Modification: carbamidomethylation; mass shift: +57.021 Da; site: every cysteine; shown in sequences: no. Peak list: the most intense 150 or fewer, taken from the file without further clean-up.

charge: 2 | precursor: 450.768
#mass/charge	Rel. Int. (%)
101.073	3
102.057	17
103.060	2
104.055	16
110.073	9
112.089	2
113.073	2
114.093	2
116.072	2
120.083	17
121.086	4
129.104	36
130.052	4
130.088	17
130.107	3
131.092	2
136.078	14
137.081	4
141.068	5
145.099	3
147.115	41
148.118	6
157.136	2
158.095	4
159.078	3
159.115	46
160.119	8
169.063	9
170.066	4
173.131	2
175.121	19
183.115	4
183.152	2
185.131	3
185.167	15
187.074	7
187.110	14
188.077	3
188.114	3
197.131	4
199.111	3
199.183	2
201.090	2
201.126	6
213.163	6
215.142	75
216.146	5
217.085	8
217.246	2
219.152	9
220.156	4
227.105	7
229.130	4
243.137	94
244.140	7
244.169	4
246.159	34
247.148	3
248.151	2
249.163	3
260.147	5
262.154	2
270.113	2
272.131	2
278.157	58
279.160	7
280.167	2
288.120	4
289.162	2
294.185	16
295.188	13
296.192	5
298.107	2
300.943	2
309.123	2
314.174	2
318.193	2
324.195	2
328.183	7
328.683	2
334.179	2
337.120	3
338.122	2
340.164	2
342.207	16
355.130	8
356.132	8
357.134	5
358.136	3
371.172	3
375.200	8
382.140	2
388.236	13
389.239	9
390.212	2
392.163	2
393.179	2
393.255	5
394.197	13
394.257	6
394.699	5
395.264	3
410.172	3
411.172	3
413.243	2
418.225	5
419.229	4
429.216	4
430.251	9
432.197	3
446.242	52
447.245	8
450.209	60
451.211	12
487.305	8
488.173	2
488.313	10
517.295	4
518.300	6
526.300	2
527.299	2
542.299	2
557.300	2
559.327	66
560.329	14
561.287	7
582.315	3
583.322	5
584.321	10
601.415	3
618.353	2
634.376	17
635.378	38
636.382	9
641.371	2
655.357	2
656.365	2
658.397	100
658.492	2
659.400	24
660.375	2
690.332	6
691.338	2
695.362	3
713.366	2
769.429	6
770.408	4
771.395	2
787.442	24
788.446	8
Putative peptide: LEVIAEAR
P(correct): 0.99
Chemical formula: C39H69N11O13; Measured neutral mass: 899.521 Da
Peak labels:
- 102.057: E immonium
- 103.060: E immonium iso1
- 112.089: R-NH3 immonium
- 157.136: int. IA-CO
- 158.095: y1-NH3
- 175.121: y1
- 185.131: int. IA
- 185.167: int. VI-CO
- 201.090: int. AE
- 213.163: int. VI
- 215.142: a2
- 216.146: a2 iso1
- 229.130: y2-NH3
- 243.137: b2
- 244.140: b2 iso1
- 246.159: y2
- 280.167: y5 2+
- 314.174: int. IAE
- 324.195: b3-H2O
- 342.207: b3
- 375.200: y3
- 413.243: int. EVIA
- 429.216: y4-NH3
- 446.242: y4
- 447.245: y4 iso1
- 542.299: y5-NH3
- 559.327: y5
- 560.329: y5 iso1
- 641.371: y6-NH3
- 658.397: y6
- 659.400: y6 iso1
- 769.429: y7-H2O
- 770.408: y7-NH3
- 787.442: y7
- 788.446: y7 iso1

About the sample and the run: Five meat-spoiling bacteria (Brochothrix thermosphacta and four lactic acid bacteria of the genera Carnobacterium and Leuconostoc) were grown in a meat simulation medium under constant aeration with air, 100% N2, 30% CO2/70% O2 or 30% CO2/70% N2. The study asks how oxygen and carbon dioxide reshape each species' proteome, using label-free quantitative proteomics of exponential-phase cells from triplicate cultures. Enzymatic digestion was performed using trypsin. Mass spectrometer Q Exactive HF-X, fragmentation HCD.